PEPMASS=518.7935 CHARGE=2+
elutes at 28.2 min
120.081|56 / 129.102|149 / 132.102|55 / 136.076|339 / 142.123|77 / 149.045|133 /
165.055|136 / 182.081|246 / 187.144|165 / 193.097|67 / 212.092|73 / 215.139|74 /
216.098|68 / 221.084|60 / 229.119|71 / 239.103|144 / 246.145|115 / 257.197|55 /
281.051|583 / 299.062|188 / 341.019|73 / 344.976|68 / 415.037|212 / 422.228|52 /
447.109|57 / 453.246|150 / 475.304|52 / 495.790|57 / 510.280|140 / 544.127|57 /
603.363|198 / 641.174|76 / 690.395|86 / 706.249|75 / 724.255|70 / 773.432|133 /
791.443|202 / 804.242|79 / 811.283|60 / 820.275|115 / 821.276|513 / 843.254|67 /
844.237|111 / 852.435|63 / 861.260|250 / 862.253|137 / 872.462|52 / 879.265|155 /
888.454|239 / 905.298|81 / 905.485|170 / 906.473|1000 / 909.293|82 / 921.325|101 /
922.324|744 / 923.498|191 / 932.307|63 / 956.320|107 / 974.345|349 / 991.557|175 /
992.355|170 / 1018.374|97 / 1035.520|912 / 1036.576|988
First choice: KKFAQSTNL (prob. 0.90)
PTMs: none
Elemental formula: C46H77N13O14
Precursor mass error: +1.1 ppm
Bond coverage: 6 of 8
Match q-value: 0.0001
Source protein: Transcriptional repressor protein YY1 (YY1, P25490)
Organism: Homo sapiens
Annotated peaks: imm F at 120.081; y1 at 132.102; y2-NH3 at 229.119; y2 at 246.145; b2 at 257.197; b8²⁺ at 453.246; b4 at 475.304; parent-NH3²⁺ at 510.280; b5 at 603.363; b6 at 690.395; b7-H2O at 773.432; b7 at 791.443; b8-NH3 at 888.454; b8 at 905.485; parent at 1036.576

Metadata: Taxonomy: Homo sapiens. Recorded for this sample: material: primary tumor tissue (colon); clinical group: colorectal adenocarcinoma; extract: HLA class I peptides (W6/32 immunoprecipitation). These peptides were analyzed without prior protease digestion. Run on Orbitrap Ascend.